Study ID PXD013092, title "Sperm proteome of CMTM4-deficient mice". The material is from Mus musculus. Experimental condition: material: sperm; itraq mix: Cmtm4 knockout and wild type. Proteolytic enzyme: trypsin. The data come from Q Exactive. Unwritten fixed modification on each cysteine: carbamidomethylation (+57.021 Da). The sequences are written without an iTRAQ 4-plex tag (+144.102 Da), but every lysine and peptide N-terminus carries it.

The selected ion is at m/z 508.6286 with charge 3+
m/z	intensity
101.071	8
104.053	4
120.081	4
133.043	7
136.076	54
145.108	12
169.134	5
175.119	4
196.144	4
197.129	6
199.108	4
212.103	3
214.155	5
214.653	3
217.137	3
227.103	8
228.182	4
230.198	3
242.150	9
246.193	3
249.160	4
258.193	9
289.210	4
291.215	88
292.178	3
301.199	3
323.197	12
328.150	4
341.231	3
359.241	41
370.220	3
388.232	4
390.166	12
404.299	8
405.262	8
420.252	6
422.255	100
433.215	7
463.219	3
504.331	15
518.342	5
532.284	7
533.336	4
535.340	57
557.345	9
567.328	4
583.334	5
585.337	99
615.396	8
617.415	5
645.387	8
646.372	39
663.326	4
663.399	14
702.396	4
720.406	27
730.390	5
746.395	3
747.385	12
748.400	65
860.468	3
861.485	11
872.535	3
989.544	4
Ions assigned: 291.215: y1 +K, 422.255: y2 +M, 535.340: y3 +L, 663.399: y4 +Q, 258.193: b1 +L, 359.241: b2 +T, 585.337: b4 +PE, 748.400: b5 +Y, 861.485: b6 +L, 989.544: b7 +Q, 645.387: y4-H2O, 646.372: y4-NH3, 341.231: b2-H2O, 567.328: b4-H2O, 730.390: b5-H2O, 230.198: a1, 557.345: a4, 720.406: a5, 199.108: TP internal, 214.155: LQ-CO internal, 227.103: PE internal, 242.150: LQ internal, 328.150: TPE internal, 390.166: PEY internal, 101.071: imm(Q), 104.053: imm(M), 136.076: imm(Y), 145.108: cleaved tag
Putative peptide: LTPEYLQLMK
How sure: confident
Modified residues: only the fixed ones; Chemical formula: C65[13C]6H118N14[15N]2O18S; Calculated monoisotopic mass: 1522.8673 Da; Explained intensity: 79%; Bonds covered: 8 of 9; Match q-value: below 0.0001; Source protein: Erlin-2 (Erlin2, Q8BFZ9); Protein positions: 276-285; Measured neutral mass: 1522.864 Da